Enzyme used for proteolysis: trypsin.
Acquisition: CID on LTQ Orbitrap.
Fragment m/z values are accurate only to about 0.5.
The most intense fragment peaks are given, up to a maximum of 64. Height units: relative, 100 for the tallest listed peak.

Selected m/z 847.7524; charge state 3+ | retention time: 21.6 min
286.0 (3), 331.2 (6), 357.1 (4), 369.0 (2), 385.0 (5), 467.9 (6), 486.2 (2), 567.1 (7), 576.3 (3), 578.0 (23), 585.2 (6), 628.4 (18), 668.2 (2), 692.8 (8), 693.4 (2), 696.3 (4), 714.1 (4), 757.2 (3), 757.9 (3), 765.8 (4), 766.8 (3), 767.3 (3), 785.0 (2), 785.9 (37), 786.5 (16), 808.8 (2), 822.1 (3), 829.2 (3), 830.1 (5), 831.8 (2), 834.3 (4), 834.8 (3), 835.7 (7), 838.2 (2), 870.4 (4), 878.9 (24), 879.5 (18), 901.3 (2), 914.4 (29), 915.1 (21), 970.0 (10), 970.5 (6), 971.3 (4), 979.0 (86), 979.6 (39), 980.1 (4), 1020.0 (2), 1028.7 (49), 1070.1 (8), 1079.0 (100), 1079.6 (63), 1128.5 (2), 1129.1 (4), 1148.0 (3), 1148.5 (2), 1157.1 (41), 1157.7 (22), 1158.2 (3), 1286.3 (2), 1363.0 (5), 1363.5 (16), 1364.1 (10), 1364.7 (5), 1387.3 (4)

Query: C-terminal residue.
Arginine (R)

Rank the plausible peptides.
1. VEGVTVEAADGEETPRPVESSNLR, 99%

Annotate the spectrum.
- y5, 576.3
- y10^2, 578.0
- y11^2, 628.4
- y12^2, 692.8
- y14^2, 785.9
- y16^2, 878.9
- y17^2, 914.4
- y18^2, 979.0
- y20^2, 1079.0
- y22^2, 1157.1
- b12, 1157.7
- y18-H2O^2, 970.0
- y20-H2O^2, 1070.1
- b11 or y19^2, 1028.7

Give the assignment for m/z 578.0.
The ion observed at m/z 578.0 is y10^2. It represents the last 10 residues (PRPVESSNLR), charge 2+.